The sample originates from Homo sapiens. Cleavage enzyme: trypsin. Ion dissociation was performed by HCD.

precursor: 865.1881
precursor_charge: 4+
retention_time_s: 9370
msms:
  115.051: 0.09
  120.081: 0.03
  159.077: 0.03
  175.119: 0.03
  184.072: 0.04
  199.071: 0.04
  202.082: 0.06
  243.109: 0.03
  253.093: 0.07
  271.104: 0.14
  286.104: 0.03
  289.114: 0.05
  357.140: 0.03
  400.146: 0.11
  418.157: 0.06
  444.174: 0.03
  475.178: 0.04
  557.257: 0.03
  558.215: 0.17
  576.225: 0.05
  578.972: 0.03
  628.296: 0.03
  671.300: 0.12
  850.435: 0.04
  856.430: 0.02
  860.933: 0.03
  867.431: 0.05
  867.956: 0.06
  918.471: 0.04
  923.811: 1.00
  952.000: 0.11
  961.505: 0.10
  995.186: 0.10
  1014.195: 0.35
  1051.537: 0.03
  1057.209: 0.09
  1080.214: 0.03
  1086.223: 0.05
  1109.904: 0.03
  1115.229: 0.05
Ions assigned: 175.119 -> y_1, 867.956 -> y_14^2, 578.972 -> y_14^3, 952.000 -> y_16^2, 923.811 -> y_23^3, 961.505 -> y_24^3, 995.186 -> y_25^3, 1014.195 -> y_26^3, 1057.209 -> y_27^3, 1086.223 -> y_28^3, 1115.229 -> y_29^3, 115.051 -> b_1, 202.082 -> b_2, 289.114 -> b_3, 418.157 -> b_4, 475.178 -> b_5, 576.225 -> b_6, 184.072 -> b_2-18, 271.104 -> b_3-18, 400.146 -> b_4-18, 558.215 -> b_6-18, 671.300 -> b_7-18, 860.933 -> prec-17^4, 159.077 -> GT internal
Sequence: [+43.0058]-ASSEGTIPQVQREEPAPEEEEPLLLQRPER
Match confidence: 90%
Competing matches: nothing close
Modifications: carbamylation on the N-terminus
Elemental formula: C146H237N43O54
Calculated mass: 3456.7121 Da
Error: +3.2 ppm
Share of listed intensity explained: 84%
From protein: U3 small nucleolar RNA-associated protein 14 homolog A (UTP14A, Q9BVJ6)
Residues: 478-507
Taxon: Homo sapiens
Neutral mass: 3456.723 Da
Order not fixed by the main ion series: P8-E14, P15-A16, P17-E29